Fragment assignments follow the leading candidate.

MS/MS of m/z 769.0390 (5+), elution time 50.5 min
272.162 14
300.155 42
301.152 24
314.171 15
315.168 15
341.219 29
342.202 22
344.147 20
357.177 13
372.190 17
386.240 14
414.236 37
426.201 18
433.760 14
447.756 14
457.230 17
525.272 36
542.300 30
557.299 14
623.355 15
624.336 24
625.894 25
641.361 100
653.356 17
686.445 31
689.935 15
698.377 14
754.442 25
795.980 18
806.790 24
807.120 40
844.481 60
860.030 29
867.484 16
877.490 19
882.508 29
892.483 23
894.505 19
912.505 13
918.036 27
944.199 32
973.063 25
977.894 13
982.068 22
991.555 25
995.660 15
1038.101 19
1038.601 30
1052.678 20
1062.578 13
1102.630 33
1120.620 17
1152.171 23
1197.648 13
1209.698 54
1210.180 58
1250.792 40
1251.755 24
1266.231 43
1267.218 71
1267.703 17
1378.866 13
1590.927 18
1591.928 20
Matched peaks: {"y(6)": 686.445, "y(9)": 995.660, "y(10)": 1052.678, "y(12)": 1250.792, "y(12)++": 625.894, "y(13)": 1378.866, "y(13)++": 689.935, "y(15)": 1590.927, "y(15)++": 795.980, "y(16)++": 860.030, "y(19)++": 1038.101, "y(20)++": 1102.630, "y(21)++": 1152.171, "y(22)++": 1209.698, "y(22)+++": 806.790, "y(23)++": 1266.231, "y(23)+++": 844.481, "y(26)+++": 944.199, "b(3)": 341.219, "b(5)": 542.300, "b(6)": 641.361, "b(7)": 754.442, "b(9)": 912.505, "b(12)": 1197.648, "y(18)-NH3++": 973.063, "y(30)-H2O++": 1591.928, "b(5)-NH3": 525.272, "b(6)-H2O": 623.355, "b(6)-NH3": 624.336, "b(9)-H2O": 894.505, "int(LGT)": 272.162, "int(DAI)": 300.155, "int(SNV)": 301.152, "int(IEA)": 314.171, "int(LSN)": 315.168, "int(ILD)": 342.202, "int(DVE)": 344.147, "int(IQD)": 357.177, "int(QDK)": 372.190, "int(LSNV)": 414.236, "int(LDVE)": 457.230, "y(22)+++ isotope": 807.120, "y(19)++ isotope": 1038.601}
Peptide matches: {"VQLSNVLGTVDAILDVEIQDKPDKPTGPIVIEALLK": 0.99}
Molecular formula: C173H294N42O55
Order not shown by the fragments: V1-L3, S4-N5, G8-T9, D11-A12, I18-D20, P22-D23, P25-T26, P28-V30, I31-K36

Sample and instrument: The sample was sourced from Sus scrofa domesticus. Recorded for this sample: material: decellularized heart extracellular matrix hydrogel. Protein digestion was performed with trypsin. Instrument and fragmentation method: Q Exactive HF, HCD.